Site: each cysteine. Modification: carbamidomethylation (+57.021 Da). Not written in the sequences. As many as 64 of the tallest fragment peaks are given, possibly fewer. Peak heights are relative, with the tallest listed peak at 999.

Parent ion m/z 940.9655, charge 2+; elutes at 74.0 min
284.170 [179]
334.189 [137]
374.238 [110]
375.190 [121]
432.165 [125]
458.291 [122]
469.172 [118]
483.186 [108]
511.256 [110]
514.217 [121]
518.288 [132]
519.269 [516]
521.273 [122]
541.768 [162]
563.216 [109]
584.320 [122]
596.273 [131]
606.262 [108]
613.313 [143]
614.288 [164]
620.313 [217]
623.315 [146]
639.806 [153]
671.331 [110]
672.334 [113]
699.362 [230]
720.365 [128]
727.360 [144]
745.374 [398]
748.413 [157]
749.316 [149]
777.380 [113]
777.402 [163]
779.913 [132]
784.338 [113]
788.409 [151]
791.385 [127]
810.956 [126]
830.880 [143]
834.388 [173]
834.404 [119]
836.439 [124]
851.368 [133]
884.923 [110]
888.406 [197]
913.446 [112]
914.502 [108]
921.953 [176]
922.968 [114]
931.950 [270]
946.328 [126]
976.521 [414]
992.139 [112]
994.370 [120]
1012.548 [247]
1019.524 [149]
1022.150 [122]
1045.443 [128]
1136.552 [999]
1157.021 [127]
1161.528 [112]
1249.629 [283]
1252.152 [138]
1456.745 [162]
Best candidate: TQSDSLLCSSGLIWSAR
ID confidence: 0.90
Chemical formula: C79H129N23O28S
Calculated mass: 1879.9098 Da
Explained intensity: 28%
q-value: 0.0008
Measured neutral mass: 1879.916 Da
Order not fixed by the main ion series: T1-L6, S9-I13, W14-R17
Peaks accounted for: 1136.552 = y10+, 519.269 = y4+, 976.521 = y9+, 745.374 = b7+, 1249.629 = y11+, 931.950 = prec-H2O++, 727.360 = b7-H2O+

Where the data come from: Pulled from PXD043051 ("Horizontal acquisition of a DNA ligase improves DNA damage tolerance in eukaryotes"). Sample organism: Adineta vaga. Sample conditions: material: whole animal soluble protein extract. The protein sample was treated with trypsin for digestion. Mass spectrometer: timsTOF Pro.